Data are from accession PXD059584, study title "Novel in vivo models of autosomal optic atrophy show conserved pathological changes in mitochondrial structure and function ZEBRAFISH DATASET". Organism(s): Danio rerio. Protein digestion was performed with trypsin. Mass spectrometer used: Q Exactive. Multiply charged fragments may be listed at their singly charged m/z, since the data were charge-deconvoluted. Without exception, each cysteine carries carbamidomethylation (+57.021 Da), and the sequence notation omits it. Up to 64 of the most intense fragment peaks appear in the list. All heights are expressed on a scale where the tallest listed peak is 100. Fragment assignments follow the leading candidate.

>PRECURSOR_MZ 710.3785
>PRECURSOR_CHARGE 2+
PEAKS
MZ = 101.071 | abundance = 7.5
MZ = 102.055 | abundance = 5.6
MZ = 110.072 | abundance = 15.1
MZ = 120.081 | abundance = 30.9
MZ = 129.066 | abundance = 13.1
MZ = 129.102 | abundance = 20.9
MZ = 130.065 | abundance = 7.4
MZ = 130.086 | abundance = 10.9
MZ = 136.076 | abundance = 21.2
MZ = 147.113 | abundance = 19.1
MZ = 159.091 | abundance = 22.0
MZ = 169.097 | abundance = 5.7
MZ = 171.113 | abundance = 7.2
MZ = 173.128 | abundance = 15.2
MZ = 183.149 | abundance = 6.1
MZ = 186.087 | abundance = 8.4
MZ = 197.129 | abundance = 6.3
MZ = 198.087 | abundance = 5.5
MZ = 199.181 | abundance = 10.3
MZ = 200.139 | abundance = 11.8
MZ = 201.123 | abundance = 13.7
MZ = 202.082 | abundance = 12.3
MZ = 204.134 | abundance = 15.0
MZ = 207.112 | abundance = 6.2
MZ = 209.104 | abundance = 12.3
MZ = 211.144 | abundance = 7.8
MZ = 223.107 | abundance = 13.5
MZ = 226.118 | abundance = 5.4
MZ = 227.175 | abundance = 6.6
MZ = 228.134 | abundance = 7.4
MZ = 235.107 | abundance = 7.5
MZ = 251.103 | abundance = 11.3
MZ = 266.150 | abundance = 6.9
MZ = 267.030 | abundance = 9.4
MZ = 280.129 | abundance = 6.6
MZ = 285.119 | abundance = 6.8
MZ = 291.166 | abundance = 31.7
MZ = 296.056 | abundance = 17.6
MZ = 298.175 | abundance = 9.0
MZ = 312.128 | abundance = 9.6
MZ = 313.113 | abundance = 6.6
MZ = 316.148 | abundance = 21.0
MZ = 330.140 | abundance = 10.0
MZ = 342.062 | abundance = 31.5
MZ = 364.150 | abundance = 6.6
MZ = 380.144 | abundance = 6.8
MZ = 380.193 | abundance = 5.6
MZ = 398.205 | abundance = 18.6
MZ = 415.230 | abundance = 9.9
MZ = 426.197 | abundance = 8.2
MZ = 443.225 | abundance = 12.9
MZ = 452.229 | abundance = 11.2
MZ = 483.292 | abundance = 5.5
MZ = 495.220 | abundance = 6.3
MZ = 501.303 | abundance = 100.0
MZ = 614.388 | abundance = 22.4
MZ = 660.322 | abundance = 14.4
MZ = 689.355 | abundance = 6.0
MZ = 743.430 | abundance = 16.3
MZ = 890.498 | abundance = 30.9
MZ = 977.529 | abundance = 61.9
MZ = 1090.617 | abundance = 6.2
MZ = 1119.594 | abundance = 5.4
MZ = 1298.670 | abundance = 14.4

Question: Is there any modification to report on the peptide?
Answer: No, nothing to report.

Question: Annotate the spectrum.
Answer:
- 147.113: y1
- 204.134: y2
- 291.166: y3
- 501.303: y5
- 614.388: y6
- 743.430: y7
- 890.498: y8
- 977.529: y9
- 1090.617: y10
- 129.066: b2
- 330.140: b4
- 443.225: b5
- 129.102: y1-H2O
- 130.086: y1-NH3
- 483.292: y5-H2O
- 198.087: b3-H2O
- 312.128: b4-H2O
- 313.113: b4-NH3
- 426.197: b5-NH3
- 101.071: a2
- 415.230: a5
- 173.128: int(LS-CO)
- 183.149: int(LP-CO)
- 200.139: int(NL-CO)
- 201.123: int(LS)
- 202.082: int(SN)
- 207.112: int(SF-CO)
- 211.144: int(LP)
- 228.134: int(NL)
- 235.107: int(SF)
- 298.175: int(PLS)
- 364.150: int(SFE)
- 102.055: immonium E
- 120.081: immonium F

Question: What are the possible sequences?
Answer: AGSNLSFELPLSGK (99%)

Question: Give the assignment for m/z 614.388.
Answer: The identity of the m/z 614.388 peak is y6: the last 6 residues (LPLSGK), charge 1+.

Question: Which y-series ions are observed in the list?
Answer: y1, y2, y3, y5, y6, y7, y8, y9 and y10.